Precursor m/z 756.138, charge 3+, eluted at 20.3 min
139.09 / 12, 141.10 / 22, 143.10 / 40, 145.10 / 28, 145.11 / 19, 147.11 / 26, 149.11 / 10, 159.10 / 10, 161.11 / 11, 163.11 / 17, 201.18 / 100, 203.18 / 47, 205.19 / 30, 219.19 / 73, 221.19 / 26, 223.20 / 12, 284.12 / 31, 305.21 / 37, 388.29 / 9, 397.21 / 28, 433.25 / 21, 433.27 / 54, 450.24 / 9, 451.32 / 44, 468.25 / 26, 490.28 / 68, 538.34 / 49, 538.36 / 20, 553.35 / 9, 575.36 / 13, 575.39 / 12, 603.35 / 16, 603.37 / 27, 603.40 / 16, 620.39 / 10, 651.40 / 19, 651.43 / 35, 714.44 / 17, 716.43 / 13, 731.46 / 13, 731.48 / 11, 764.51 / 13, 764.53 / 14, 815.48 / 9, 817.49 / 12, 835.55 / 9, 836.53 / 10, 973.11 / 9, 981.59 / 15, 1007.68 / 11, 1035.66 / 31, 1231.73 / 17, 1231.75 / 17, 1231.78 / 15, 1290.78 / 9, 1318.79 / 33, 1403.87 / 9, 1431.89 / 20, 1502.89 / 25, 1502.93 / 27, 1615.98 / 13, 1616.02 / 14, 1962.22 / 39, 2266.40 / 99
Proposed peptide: [iTRAQ8plex]-QGLK[iTRAQ8plex]PGELAIISK[iTRAQ8plex] (99%)
Share of listed intensity explained: 44% | Backbone bonds with an ion: 10 of 12 | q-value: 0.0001 | Order not shown by the fragments: P5-E7
Annotation:
284.12 internal PGE
305.21 intact tag
433.27 b1
451.32 y1
468.25 internal PGELA
490.28 b2
538.34 y2
575.39 a3
603.37 b3
651.43 y3
716.43 b8^2
764.53 y4
835.55 y5
1007.68 a4
1035.66 b4
1231.75 y9
1318.79 b7
1403.87 a8
1431.89 b8
1502.93 b9
1615.98 b10
2266.40 precursor

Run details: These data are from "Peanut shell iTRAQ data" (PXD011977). The sample was taken from Arachis hypogaea. Conditions of this sample: run type: fraction series; material: shell; extract: high-pH reversed-phase peptide fraction; itraq channels: mixed treatment conditions. Protein cleavage by trypsin. Instrument: TripleTOF 5600.